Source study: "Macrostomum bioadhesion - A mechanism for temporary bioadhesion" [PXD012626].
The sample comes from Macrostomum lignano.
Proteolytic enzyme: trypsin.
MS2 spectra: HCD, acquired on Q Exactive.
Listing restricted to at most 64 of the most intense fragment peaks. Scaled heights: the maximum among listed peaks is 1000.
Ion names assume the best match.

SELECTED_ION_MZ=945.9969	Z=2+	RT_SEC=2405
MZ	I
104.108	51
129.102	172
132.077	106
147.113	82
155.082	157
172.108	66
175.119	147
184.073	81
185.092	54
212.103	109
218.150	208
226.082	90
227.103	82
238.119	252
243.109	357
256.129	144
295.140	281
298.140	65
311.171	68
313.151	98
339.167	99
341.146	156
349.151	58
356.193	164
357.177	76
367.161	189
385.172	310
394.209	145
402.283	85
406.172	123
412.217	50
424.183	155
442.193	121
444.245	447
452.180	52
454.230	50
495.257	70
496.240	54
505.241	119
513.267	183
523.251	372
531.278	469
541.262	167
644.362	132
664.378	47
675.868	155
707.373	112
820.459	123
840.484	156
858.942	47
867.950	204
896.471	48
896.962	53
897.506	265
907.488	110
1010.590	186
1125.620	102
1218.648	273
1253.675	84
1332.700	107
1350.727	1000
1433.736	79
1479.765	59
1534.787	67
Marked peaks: [(147.113, "y1 +K"), (218.150, "y2 +A"), (444.245, "y4 +PE"), (531.278, "y5 +S"), (644.362, "y6 +I"), (840.484, "y8 +PV"), (897.506, "y9 +G"), (1010.590, "y10 +L"), (1125.620, "y11 +D"), (1253.675, "y13 +GA"), (1350.727, "y14 +P"), (675.868, "y14++"), (1479.765, "y15 +E"), (867.950, "y18++ +PGT"), (311.171, "b4"), (412.217, "b5 +T"), (541.262, "b6 +E"), (513.267, "y5-H2O"), (858.942, "y18-H2O++"), (394.209, "b5-H2O"), (523.251, "b6-H2O"), (129.102, "a2"), (155.082, "int(GP)"), (185.092, "int(SP)"), (212.103, "int(GPG)"), (227.103, "int(EP)"), (238.119, "int(PGT-H2O)"), (256.129, "int(PGT)"), (298.140, "int(PEA)"), (313.151, "int(GPGT)"), (341.146, "int(PGAD)"), (357.177, "int(GADL)"), (385.172, "int(PGTE)"), (454.230, "int(PGADL)")]
Suggested sequence: VGPGTEPGADLGPVISPEAK
Posterior probability: 99%
PTMs: none
Elemental formula: C83H135N21O29
Precursor mass error: +3.1 ppm
Matched intensity: 64%
Cleavages seen: 14 of 19
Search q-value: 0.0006
Precursor neutral mass: 1889.979 Da
Probably mixed in: NQLTTNPENTIFDVKR, charge 2, m/z 945.49; its peaks: y1 175.119, b2 243.109, b3 356.193, y3 402.283, y5 664.378, y10 1218.648, y11 1332.700, y12 1433.736, y13 1534.787